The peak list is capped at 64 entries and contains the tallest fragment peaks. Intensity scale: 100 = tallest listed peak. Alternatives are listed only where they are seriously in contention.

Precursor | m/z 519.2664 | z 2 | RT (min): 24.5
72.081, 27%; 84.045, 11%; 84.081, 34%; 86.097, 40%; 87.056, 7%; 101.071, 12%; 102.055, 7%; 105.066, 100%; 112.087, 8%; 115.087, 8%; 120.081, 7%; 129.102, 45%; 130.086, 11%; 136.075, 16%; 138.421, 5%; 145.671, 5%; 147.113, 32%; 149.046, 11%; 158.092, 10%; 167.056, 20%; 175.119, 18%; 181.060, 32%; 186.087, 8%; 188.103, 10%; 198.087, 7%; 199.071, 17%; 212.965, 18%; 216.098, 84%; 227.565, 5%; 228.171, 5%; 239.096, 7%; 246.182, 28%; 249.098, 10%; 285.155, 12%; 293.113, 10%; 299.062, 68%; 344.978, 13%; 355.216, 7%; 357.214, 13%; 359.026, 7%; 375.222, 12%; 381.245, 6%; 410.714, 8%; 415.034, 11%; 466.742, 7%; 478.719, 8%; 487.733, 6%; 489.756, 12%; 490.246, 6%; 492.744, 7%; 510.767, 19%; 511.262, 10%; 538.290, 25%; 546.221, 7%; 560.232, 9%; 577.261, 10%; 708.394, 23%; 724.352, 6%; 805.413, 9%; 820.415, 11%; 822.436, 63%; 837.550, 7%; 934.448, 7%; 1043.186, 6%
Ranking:
1) SQNGLYEVK - near certain
Modifications: none
Molecular formula: C45H72N12O16
Bond coverage: 6 of 8
Protein match: Nudix hydrolase 9 (NUDT9, F6RY34)
Location: 135-143
Taxon: Bos taurus
Order not fixed by the main ion series: S1-Q2, G4-L5
Fragment ions: V immonium at 72.081, E-18 immonium at 84.045, K-17 immonium at 84.081, L/I immonium at 86.097, N immonium at 87.056, Q immonium at 101.071, E immonium at 102.055, y1-18 at 129.102, y1-17 at 130.086, Y immonium at 136.075, y1 at 147.113, a2 at 188.103, b2-18 at 198.087, b2-17 at 199.071, b2 at 216.098, y2-18 at 228.171, y2 at 246.182, int. NGL at 285.155, y3-18 at 357.214, y3 at 375.222, y8-18(2+) at 466.742, y4 at 538.290, y6 at 708.394, y7-17 at 805.413, y7 at 822.436

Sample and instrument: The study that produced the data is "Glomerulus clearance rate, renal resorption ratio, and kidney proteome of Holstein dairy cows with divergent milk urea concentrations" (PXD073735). Sample from Bos taurus. Sample details: strain: German Holstein; material: kidney cortex and medulla; medium: total mixed ration, 15% crude protein. Protease used: trypsin. What were the spectra measured on? Q Exactive HF.